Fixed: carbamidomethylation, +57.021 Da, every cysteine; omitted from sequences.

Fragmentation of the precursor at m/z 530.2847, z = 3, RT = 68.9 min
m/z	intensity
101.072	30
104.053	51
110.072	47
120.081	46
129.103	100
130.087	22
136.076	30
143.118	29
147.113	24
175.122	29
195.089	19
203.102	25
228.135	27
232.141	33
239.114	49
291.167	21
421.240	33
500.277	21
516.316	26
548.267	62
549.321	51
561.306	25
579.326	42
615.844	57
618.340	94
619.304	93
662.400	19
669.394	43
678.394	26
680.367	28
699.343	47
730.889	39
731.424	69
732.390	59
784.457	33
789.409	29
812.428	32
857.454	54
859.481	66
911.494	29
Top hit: KADIGIAMGIAGSDAAK
Reliability: 0.90
Matched intensity: 34%
Cleavages seen: 6 of 16
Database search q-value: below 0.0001
Source protein: Potassium-transporting ATPase alpha chain 2 (Atp12a, Q9Z1W8)
Species: Mus musculus
Precursor neutral mass: 1587.832 Da
Assignments: y1 = 147.113 | y6 = 548.267 | y7 = 619.304 | y8 = 732.390 | y9 = 789.409 | b7 = 669.394 | b9 = 857.454 | y1-H2O = 129.103 | y1-NH3 = 130.087 | b6-NH3 2+ = 291.167 | Imm-M = 104.053

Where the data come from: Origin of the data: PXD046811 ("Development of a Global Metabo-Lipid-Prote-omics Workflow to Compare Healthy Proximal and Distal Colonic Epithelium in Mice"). Species of origin: Mus musculus. Recorded for this sample: genotype: wild type; health: healthy. Cleaved with trypsin. These are HCD spectra acquired on Q Exactive HF-X.